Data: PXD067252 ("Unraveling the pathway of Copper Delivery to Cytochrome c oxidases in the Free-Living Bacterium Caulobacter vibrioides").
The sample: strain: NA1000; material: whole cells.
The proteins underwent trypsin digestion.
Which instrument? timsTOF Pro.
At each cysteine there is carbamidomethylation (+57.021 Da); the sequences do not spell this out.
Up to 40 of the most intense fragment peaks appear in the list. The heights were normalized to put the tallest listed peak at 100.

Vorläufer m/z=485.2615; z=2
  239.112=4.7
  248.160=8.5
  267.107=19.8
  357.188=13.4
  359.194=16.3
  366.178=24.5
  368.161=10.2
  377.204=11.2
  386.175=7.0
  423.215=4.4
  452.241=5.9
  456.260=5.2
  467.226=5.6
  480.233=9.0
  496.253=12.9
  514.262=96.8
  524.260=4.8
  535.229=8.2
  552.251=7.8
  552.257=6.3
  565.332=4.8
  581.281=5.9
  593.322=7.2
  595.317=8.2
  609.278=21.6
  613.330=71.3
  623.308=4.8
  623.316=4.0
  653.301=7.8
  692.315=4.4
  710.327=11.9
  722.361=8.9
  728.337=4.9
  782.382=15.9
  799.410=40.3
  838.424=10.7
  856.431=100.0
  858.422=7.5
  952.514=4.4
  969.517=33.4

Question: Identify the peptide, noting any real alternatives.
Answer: LGWVHETK (high)

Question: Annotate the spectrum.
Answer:
- HE-CO internal, 239.112
- y2+, 248.160
- HE internal, 267.107
- b3+, 357.188
- y3-H2O+, 359.194
- VHE internal, 366.178
- y3+, 377.204
- WVH internal, 423.215
- b4+, 456.260
- VHET internal, 467.226
- GWVH internal, 480.233
- y4-H2O+, 496.253
- y4+, 514.262
- WVHE internal, 552.257
- b5+, 593.322
- y5-H2O+, 595.317
- y5+, 613.330
- b6+, 722.361
- y6-NH3+, 782.382
- y6+, 799.410
- y7-H2O+, 838.424
- y7+, 856.431
- parent+, 969.517

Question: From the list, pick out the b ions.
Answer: b3, b4, b5 and b6.